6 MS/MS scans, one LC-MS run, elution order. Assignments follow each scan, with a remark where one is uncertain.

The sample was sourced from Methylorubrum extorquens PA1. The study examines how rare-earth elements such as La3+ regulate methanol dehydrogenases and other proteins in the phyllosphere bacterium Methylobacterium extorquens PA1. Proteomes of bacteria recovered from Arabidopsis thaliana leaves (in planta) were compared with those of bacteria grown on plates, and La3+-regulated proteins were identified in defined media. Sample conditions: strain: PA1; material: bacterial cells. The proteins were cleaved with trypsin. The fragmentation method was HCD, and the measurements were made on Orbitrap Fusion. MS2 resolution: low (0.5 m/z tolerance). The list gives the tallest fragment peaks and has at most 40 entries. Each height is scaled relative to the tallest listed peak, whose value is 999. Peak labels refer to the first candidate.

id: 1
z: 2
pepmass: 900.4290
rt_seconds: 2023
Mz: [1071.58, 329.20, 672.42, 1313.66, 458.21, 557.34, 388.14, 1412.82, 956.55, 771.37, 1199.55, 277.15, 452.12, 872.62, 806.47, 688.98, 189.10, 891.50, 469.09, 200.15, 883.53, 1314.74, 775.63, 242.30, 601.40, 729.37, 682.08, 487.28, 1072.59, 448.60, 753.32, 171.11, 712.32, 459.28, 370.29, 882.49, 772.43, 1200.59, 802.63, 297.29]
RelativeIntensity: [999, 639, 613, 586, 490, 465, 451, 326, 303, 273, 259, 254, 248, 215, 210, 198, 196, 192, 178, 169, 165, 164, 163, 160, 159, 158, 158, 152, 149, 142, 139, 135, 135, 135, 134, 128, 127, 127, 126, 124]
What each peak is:
329.20	y3 +GPR
458.21	y4 +E
557.34	y5 +V
672.42	y6 +D
771.37	y7 +V
956.55	y9 +GQ
1071.58	y10 +N[Deamidated]
1199.55	y11 +Q
1313.66	y12 +N
1412.82	y13 +V
806.47	y15++ +AQ
189.10	b2 +TS
388.14	b4 +AQ
487.28	b5 +V
601.40	b6 +N
729.37	b7 +Q
882.49	y8-NH3
171.11	b2-H2O
370.29	b4-H2O
712.32	b7-NH3
891.50	precursor-H2O++
772.43	y7 M+1
1072.59	y10 M+1
1200.59	y11 M+1
1314.74	y12 M+1
Plausible peptides:
  TSAQVNQN[Deamidated]GQVDVEGPR - high, 98%
Modifications: deamidation on N8
Error: -0.6 ppm
Order not fixed by the main ion series: T1-S2, A3-Q4, G9-Q10, G15-R17

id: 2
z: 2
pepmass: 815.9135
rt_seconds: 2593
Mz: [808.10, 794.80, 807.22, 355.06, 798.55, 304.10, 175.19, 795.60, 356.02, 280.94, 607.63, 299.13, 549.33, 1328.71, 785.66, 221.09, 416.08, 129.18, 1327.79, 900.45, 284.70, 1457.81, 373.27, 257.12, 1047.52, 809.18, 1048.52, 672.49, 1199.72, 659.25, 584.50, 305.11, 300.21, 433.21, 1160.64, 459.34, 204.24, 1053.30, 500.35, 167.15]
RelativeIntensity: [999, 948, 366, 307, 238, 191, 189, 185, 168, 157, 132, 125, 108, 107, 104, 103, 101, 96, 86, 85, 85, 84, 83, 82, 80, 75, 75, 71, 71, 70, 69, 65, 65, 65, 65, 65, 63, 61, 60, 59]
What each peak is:
175.19	y1 +R
304.10	y2 +E
433.21	y3 +E
1047.52	y10
1160.64	y11 +I
257.12	b2 +[Carbamyl]-GR
584.50	b5 +LTI
1327.79	b13
416.08	y3-NH3
672.49	y6-H2O
807.22	precursor-H2O++
Plausible peptides:
  [Carbamyl]-GRLTIANATAGEEER - very low, 35%

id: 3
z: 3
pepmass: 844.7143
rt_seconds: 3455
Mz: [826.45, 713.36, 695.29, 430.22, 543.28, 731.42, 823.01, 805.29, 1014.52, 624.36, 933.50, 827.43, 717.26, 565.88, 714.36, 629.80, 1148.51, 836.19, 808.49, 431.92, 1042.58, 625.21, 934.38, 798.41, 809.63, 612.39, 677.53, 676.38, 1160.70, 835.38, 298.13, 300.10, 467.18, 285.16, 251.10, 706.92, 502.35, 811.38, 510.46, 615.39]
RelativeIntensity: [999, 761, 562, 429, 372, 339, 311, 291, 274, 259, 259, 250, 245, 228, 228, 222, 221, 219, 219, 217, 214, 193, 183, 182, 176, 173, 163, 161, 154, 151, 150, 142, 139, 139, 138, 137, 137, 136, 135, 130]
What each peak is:
717.26	y7
1014.52	y10 +PEA
805.29	b7
431.92	b8++ +G
933.50	b9 +A
467.18	b9++
1148.51	b11 +SQ
624.36	b12++ +V
808.49	b16++
615.39	b12-H2O++
934.38	b9 M+1
Plausible peptides:
  [Carbamyl]-FRENGSAGASQVEAAPEAPASEENA - very low, 35%

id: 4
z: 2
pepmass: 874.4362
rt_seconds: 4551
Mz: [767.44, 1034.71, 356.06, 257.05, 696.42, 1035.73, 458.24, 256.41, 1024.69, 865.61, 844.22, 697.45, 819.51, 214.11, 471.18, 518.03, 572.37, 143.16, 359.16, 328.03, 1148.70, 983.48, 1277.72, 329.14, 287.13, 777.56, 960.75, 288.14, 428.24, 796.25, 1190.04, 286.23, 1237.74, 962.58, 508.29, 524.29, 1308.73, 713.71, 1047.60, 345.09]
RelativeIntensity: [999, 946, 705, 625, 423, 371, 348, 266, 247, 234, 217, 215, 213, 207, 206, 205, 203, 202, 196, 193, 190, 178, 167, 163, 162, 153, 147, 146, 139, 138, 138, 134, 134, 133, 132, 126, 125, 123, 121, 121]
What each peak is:
508.29	y4
696.42	y6 +ST
767.44	y7 +A
1034.71	y10 +PGI
518.03	y10++
1148.70	y11 +N
1277.72	y12 +E
143.16	b1 +[Carbamyl]-V
257.05	b2 +N
356.06	b3 +V
471.18	b4 +D
572.37	a5
865.61	precursor-H2O++
697.45	y6 M+1
1035.73	y10 M+1
Plausible peptides:
  [Carbamyl]-VNVDENPGIASTYGIR - fairly high, 85%
Modifications: carbamylation on the N-terminus
Error: +2.4 ppm
Order not fixed by the main ion series: P7-I9, S11-T12, Y13-R16

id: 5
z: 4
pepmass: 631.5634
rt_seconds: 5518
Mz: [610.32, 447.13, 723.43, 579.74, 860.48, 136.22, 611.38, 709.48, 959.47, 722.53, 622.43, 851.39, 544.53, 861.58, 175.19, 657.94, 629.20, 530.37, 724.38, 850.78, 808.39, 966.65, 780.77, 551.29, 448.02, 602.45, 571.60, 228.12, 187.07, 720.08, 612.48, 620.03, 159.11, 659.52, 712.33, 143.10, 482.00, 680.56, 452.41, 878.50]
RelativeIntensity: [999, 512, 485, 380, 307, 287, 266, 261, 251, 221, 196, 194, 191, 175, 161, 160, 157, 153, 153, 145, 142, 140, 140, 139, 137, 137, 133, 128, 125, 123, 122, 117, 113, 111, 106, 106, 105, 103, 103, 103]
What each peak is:
175.19	y1 +R
447.13	y4 +GQS
610.32	y5 +Y
723.43	y6 +I
966.65	y9 +GSV
860.48	b7
959.47	b8 +V
544.53	b9++ +Q
579.74	b10++ +A
629.20	b11++ +V
657.94	b12++ +G
722.53	b13++ +E
709.48	y14-H2O++
136.22	immonium Y
448.02	y4 M+1
611.38	y5 M+1
724.38	y6 M+1
861.58	b7 M+1
Plausible peptides:
  AC[Carbamidomethyl]ERDDLVQAVGEIGSVIYGQSR picked at isotope +1 - high, 99%
Modifications: carbamidomethylation on C2
Order not fixed by the main ion series: A1-L7, G15-V17, G20-S22

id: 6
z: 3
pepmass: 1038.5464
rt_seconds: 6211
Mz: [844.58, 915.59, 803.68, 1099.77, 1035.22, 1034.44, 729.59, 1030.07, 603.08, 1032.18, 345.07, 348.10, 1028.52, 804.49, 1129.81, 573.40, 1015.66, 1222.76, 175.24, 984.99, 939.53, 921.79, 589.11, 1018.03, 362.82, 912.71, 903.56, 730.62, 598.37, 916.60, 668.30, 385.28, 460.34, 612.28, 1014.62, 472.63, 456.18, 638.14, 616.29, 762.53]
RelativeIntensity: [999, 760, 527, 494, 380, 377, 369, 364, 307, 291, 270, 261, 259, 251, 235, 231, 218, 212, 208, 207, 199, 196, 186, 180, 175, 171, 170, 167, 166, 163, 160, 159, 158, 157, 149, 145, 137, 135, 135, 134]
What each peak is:
175.24	y1 +R
460.34	y4 +DAV
573.40	y5 +L
729.59	y7 +GV
844.58	y8 +N[Deamidated]
915.59	y9 +A
1099.77	y11 +AI
1222.76	b11
762.53	b14++ +LMG
903.56	b8-H2O
612.28	b11++ or b6-H2O
730.62	y7 M+1
916.60	y9 M+1
Plausible peptides:
  VSVTENKYTSILMGTVQYAIAN[Deamidated]GVLDAVR - fairly high, 90%
Modifications: deamidation on N22
Error: +1.9 ppm
Order not fixed by the main ion series: V1-I11, L12-G14, T15-Y18, A19-I20, G23-V24, D26-V28